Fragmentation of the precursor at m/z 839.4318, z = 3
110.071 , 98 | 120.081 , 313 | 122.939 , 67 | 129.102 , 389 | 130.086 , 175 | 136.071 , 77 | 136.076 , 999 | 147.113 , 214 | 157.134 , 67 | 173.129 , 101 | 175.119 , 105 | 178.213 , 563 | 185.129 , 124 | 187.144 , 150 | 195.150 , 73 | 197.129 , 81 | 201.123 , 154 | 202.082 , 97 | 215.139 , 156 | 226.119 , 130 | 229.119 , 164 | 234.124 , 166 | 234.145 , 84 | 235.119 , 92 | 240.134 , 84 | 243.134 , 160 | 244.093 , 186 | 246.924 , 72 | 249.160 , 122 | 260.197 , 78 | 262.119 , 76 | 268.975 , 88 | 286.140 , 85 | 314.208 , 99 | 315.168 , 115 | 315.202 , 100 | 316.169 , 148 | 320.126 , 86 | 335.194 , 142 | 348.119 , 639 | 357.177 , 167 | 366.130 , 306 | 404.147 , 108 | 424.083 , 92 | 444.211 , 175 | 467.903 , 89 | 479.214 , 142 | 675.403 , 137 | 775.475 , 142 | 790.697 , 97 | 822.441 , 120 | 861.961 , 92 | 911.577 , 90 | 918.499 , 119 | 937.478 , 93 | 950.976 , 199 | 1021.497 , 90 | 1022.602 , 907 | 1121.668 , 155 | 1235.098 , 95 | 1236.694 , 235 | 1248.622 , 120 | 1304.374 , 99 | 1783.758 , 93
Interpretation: DSYIMALENELDVPHINLLTSK at M+1, 0.65 / DSYIMALEN[Deamidated]ELDVPHINLLTSK, 0.25
Observed mass: 2515.274 Da (M+1 peak)
Explained peaks, assuming the first:
110.071 , 98 <imm(H)> | 120.081 , 313 <n/a> | 122.939 , 67 <n/a> | 129.102 , 389 <y1-H2O> | 130.086 , 175 <y1-NH3> | 136.071 , 77 <n/a> | 136.076 , 999 <imm(Y)> | 147.113 , 214 <y1> | 157.134 , 67 <n/a> | 173.129 , 101 <n/a> | 175.119 , 105 <n/a> | 178.213 , 563 <n/a> | 185.129 , 124 <n/a> | 187.144 , 150 <n/a> | 195.150 , 73 <n/a> | 197.129 , 81 <n/a> | 201.123 , 154 <n/a> | 202.082 , 97 <n/a> | 215.139 , 156 <n/a> | 226.119 , 130 <n/a> | 229.119 , 164 <n/a> | 234.124 , 166 <n/a> | 234.145 , 84 <y2> | 235.119 , 92 <n/a> | 240.134 , 84 <n/a> | 243.134 , 160 <n/a> | 244.093 , 186 <n/a> | 246.924 , 72 <n/a> | 249.160 , 122 <n/a> | 260.197 , 78 <n/a> | 262.119 , 76 <n/a> | 268.975 , 88 <n/a> | 286.140 , 85 <n/a> | 314.208 , 99 <n/a> | 315.168 , 115 <n/a> | 315.202 , 100 <n/a> | 316.169 , 148 <int(IMA)> | 320.126 , 86 <n/a> | 335.194 , 142 <y3> | 348.119 , 639 <b3-H2O> | 357.177 , 167 <int(LEN)> | 366.130 , 306 <b3> | 404.147 , 108 <n/a> | 424.083 , 92 <n/a> | 444.211 , 175 <n/a> | 467.903 , 89 <n/a> | 479.214 , 142 <b4> | 675.403 , 137 <y6> | 775.475 , 142 <n/a> | 790.697 , 97 <n/a> | 822.441 , 120 <n/a> | 861.961 , 92 <n/a> | 911.577 , 90 <n/a> | 918.499 , 119 <n/a> | 937.478 , 93 <n/a> | 950.976 , 199 <n/a> | 1021.497 , 90 <n/a> | 1022.602 , 907 <y9> | 1121.668 , 155 <y10> | 1235.098 , 95 <n/a> | 1236.694 , 235 <y11> | 1248.622 , 120 <n/a> | 1304.374 , 99 <n/a> | 1783.758 , 93 <n/a>

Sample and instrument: Source organism: Borreliella burgdorferi. Sample details: run type: fraction series; strain: B31-5A4; extract: total proteome, high pH reversed-phase fractionation; fraction: fraction 5.